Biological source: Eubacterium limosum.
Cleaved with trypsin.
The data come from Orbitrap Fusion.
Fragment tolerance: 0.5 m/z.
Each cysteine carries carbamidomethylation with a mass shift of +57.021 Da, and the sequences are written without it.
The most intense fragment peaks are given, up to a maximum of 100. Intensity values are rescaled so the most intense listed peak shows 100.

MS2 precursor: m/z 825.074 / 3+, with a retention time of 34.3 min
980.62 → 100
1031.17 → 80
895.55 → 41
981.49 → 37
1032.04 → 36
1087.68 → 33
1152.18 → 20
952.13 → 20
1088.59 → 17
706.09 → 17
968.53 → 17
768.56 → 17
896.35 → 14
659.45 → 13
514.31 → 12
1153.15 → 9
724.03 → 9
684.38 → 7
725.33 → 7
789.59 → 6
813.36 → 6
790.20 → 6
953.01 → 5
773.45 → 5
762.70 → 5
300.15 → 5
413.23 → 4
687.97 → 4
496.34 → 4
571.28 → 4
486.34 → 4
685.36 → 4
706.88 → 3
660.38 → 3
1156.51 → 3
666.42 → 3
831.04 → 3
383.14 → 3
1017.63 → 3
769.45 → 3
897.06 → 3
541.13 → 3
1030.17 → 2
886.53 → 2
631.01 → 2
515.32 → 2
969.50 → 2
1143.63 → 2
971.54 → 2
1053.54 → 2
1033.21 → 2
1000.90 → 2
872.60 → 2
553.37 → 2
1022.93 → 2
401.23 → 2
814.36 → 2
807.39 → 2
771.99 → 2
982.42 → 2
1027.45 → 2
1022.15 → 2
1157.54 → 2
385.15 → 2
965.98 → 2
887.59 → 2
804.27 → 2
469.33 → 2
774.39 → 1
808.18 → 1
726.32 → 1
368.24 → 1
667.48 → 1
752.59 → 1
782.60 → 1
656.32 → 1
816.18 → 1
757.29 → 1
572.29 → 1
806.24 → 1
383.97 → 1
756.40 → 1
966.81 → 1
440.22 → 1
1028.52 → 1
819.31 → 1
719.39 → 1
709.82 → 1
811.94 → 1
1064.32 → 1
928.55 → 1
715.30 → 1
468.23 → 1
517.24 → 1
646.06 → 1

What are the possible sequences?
{"GLEITGIEDVEGCEVFHAGTALR": "99%"}

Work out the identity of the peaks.
725.33 y7 | 971.54 y9 | 631.01 y11(2+) | 659.45 y12(2+) | 724.03 y13(2+) | 773.45 y14(2+) | 831.04 y15(2+) | 895.55 y16(2+) | 952.13 y17(2+) | 980.62 y18(2+) | 1031.17 y19(2+) | 1087.68 y20(2+) | 1152.18 y21(2+) | 768.56 y21(3+) | 300.15 b3 | 413.23 b4 | 514.31 b5 | 684.38 b7 | 813.36 b8 | 1156.51 b11 | 496.34 b5-H2O | 666.42 b7-H2O | 515.32 b5 isotope | 667.48 b7-H2O isotope | 685.36 b7 isotope | 726.32 y7 isotope | 814.36 b8 isotope | 1157.54 b11 isotope

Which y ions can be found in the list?
y7, y9, y11, y12, y13, y14, y15, y16, y17, y18, y19, y20 and y21.

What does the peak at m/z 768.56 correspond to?
That's y21(3+) at m/z 768.56, in other words the last 21 residues (EITGIEDVEGCEVFHAGTALR), charge 3+.